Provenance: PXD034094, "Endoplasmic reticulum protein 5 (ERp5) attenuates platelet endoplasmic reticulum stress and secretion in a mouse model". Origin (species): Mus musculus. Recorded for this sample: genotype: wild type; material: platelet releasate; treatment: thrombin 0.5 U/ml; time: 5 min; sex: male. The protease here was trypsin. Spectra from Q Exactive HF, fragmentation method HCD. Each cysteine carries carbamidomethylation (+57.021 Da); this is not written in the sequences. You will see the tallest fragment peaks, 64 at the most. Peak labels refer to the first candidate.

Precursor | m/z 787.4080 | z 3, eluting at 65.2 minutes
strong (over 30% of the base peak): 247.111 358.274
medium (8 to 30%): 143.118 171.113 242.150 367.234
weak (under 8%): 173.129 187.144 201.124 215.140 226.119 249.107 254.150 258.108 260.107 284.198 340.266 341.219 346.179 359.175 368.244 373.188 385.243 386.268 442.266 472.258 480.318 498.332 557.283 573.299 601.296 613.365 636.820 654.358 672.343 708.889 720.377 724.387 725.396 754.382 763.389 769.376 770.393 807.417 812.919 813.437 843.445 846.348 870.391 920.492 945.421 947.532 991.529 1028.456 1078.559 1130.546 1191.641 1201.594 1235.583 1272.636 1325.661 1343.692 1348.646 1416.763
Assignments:
- 247.111: y2 +PM
- 346.179: y3 +V
- 171.113: b2 +AV
- 284.198: b3 +L
- 385.243: b4 +T
- 498.332: b5 +I
- 613.365: b6 +D
- 843.445: b8 +ET
- 1130.546: b11 +GTE
- 1201.594: b12 +A
- 1272.636: b13 +A
- 1343.692: b14 +A
- 367.234: b4-H2O
- 480.318: b5-H2O
- 724.387: b7-H2O
- 1325.661: b14-H2O
- 143.118: a2
- 173.129: int. VT-CO
- 187.144: int. LT-CO
- 201.124: int. VT
- 215.140: int. LT
- 242.150: int. LQ
- 260.107: int. QM
- 341.219: int. VLQ
- 359.175: int. QMV
- 373.188: int. LQM
- 442.266: int. TVLQ
- 472.258: int. VLQM
Candidate: AVLTIDETGTEAAAVTVLQMVPM
Confidence: firm
Cleavages seen: 12 of 22
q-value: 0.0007
Protein: Alpha-1-antitrypsin 1-1 (Serpina1a, P07758)
Position in protein: 355-377
Observed mass: 2359.202 Da
Peptide ends: one end was not made by the enzyme
Order taken from the database: A1-V2, E7-T8, G9-E11, V15-M20, P22-M23